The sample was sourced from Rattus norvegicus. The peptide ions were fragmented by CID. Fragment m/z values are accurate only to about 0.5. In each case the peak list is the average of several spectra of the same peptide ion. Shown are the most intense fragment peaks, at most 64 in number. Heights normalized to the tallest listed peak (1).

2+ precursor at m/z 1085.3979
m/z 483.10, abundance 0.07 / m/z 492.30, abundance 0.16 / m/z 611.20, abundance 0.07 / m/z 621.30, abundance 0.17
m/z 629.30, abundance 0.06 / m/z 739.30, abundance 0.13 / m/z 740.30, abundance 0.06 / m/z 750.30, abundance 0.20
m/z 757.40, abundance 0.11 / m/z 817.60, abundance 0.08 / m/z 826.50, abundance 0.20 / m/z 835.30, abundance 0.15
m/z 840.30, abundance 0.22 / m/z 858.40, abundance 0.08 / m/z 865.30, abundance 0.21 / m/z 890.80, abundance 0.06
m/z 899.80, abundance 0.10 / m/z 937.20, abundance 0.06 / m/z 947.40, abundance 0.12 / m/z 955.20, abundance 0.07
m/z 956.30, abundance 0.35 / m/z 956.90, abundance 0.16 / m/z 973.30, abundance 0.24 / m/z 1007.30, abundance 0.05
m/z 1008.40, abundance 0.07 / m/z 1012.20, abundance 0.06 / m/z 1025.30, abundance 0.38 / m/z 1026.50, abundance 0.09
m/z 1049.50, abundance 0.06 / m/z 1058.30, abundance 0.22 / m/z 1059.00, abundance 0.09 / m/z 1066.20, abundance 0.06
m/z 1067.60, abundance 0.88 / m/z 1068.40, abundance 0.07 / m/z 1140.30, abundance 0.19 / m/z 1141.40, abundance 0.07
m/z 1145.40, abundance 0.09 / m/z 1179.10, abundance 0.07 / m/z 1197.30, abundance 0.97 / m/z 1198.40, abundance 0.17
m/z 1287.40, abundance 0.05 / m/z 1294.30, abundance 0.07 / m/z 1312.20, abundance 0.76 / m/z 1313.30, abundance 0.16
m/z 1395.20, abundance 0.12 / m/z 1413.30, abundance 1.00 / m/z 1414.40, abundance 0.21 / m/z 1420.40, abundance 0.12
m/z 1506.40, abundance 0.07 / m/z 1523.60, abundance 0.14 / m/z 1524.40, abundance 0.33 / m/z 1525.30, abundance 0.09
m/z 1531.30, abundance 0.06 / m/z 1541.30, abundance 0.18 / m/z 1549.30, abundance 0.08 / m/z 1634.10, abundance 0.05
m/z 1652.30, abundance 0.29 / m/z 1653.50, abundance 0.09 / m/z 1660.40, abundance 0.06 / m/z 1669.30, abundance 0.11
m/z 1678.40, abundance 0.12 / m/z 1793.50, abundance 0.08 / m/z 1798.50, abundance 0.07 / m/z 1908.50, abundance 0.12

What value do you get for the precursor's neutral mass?
First m/z − 1.00728, then × 2: 2168.781 Da.

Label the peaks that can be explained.
492.30 [y4+], 621.30 [y5+ +E], 750.30 [y6+ +E], 865.30 [y7+ +D], 1025.30 [y8+ +C(cam)], 1140.30 [y9+ +D], 1197.30 [y10+ +G], 1312.20 [y11+ +D], 1413.30 [y12+ +T], 1541.30 [y13+ +Q], 1669.30 [y14+ +Q], 835.30 [y14++], 1798.50 [y15+ +E], 899.80 [y15++], 629.30 [b5+], 757.40 [b6+ +Q], 858.40 [b7+ +T], 973.30 [b8+ +D], 1145.40 [b10+ +GD], 1420.40 [b12+ +C(cam)D], 1549.30 [b13+ +E], 1678.40 [b14+ +E], 1793.50 [b15+ +D], 1908.50 [b16+ +D], 1007.30 [y8-H2O+], 1008.40 [y8-NH3+], 1294.30 [y11-H2O+], 1524.40 [y13-NH3+], 890.80 [y15-H2O++], 947.40 [y16-H2O++], 483.10 [b4-H2O+], 611.20 [b5-H2O+], 739.30 [b6-H2O+], 840.30 [b7-H2O+], 955.20 [b8-H2O+], 1287.40 [b11-H2O+], 1531.30 [b13-H2O+], 1660.40 [b14-H2O+], 956.30 [y16++ or b8-NH3+], 1026.50 [y8+ M+1], 1141.40 [y9+ M+1], 1198.40 [y10+ M+1], 1313.30 [y11+ M+1], 1414.40 [y12+ M+1], 1525.30 [y13-NH3+ M+1]

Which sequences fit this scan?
{"EELEQQTDGDC(cam)DEEDDDK": "near certain, 99%"}

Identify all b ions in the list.
b5, b6, b7, b8, b10, b12, b13, b14, b15 and b16.

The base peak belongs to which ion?
The ion at m/z 1413.30 is y12+, corresponding to the last 12 residues (TDGDCDEEDDDK), charge 1+.

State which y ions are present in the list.
y4, y5, y6, y7, y8, y9, y10, y11, y12, y13, y14 and y15.

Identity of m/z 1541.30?
m/z 1541.30 is labelled y13+, which refers to the last 13 residues (QTDGDCDEEDDDK), charge 1+.